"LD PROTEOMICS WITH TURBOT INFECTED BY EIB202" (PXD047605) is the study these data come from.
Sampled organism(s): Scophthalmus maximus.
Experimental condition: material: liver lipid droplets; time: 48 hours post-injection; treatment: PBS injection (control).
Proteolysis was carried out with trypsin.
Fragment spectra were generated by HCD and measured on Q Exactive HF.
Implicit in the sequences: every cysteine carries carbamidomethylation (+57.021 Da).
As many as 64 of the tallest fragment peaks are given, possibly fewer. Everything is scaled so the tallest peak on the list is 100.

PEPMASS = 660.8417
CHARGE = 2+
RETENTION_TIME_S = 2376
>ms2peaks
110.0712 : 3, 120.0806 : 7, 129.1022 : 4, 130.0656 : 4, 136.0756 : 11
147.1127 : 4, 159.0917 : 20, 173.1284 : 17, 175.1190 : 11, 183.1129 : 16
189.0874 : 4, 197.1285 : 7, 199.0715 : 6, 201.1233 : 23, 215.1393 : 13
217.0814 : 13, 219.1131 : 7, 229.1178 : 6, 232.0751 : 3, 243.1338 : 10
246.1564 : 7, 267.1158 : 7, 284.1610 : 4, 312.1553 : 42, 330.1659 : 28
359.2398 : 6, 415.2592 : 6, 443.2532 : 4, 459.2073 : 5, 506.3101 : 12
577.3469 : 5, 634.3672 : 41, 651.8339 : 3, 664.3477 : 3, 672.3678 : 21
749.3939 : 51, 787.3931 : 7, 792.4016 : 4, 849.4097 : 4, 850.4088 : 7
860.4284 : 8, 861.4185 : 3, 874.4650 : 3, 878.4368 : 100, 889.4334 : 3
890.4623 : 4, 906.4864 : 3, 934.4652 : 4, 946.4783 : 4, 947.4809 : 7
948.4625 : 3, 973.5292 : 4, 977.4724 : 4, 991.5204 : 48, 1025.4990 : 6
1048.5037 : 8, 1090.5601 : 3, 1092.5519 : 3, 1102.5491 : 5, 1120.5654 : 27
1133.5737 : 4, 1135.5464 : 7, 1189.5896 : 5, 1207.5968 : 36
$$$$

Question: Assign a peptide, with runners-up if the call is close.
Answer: ISEIEDGAFLAR
Probability correct: 99%

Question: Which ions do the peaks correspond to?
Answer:
F immonium: 120.0806
a2: 173.1284
y1: 175.1190
b2-H2O: 183.1129
internal SE-CO: 189.0874
internal SE-H2O: 199.0715
b2: 201.1233
internal EI-CO: 215.1393
internal SE: 217.0814
internal AF: 219.1131
internal EI: 243.1338
y2: 246.1564
b3-H2O: 312.1553
b3: 330.1659
y3: 359.2398
b4: 443.2532
internal SEIE: 459.2073
y4: 506.3101
y5: 577.3469
y6: 634.3672
prec-H2O++: 651.8339
y7: 749.3939
y8-H2O: 860.4284
y8-NH3: 861.4185
y8: 878.4368
y9: 991.5204
y10-H2O: 1102.5491
y10: 1120.5654
y11-H2O: 1189.5896
y11: 1207.5968